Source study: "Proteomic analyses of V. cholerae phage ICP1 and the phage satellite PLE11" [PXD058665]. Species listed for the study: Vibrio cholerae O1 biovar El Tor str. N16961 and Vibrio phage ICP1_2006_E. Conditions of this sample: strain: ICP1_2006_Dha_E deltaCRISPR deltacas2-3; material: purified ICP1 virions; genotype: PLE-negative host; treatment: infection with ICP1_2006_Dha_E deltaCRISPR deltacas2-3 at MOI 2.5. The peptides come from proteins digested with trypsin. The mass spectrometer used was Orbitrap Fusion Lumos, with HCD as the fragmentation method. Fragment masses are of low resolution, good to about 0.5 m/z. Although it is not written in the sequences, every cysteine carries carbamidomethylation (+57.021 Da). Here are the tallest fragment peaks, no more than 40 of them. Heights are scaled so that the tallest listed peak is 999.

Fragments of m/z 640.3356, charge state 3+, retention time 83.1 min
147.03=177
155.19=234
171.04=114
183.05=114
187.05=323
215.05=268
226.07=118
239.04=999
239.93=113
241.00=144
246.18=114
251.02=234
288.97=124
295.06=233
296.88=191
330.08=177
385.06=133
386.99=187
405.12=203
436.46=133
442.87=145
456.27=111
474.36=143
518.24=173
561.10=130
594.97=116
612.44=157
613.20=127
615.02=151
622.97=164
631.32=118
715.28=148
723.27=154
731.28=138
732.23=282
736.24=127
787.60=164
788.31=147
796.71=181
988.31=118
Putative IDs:
* AM[+15.9949]SAAQDKIEALEAEVVK [probable, 90%]
PTMs: oxidation on M2; Precursor error: +6.9 ppm; Bonds covered: 5 of 17; Protein match: Uncharacterized protein ORF124 (ORF124, F1D1E7); Protein positions: 285-302; Precursor neutral mass: 1917.985 Da; Order not fixed by the main ion series: A1-A11, L12-A14
Ion assignments:
147.03	y1
246.18	y2
474.36	y4
787.60	y7
723.27	b14^2+
788.31	b15^2+
456.27	y4-H2O